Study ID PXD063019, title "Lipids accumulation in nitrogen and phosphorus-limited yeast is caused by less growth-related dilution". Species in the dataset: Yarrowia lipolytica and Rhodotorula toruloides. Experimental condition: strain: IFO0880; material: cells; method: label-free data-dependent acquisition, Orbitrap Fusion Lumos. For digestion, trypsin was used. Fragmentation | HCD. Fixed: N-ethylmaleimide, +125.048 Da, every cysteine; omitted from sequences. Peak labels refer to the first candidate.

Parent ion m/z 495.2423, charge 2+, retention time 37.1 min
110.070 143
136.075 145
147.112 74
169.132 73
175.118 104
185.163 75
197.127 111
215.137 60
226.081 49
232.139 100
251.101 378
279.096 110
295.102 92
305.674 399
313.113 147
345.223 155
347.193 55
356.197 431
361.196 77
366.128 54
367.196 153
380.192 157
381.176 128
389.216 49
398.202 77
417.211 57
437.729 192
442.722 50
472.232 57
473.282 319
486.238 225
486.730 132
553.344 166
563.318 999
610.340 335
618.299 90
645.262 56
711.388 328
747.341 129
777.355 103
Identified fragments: 175.12 y1 | 232.14 y2 | 345.22 y3 | 473.28 y4 | 610.34 y5 | 305.67 y5^2 | 711.39 y6 | 356.20 y6^2 | 437.73 y7^2 | 279.10 b2 | 645.26 b5 | 347.19 y6-18^2 | 251.10 a2 | 486.24 precursor-18^2 | 486.73 precursor-17^2 | 110.07 immonium H | 136.08 immonium Y
Proposed sequence: DYTHQIGR, probability 99%
Molecular formula: C42H64N14O14; Backbone bonds with an ion: 7 of 7; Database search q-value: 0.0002; Cleavage: one end was not made by the enzyme; Order not fixed by the main ion series: none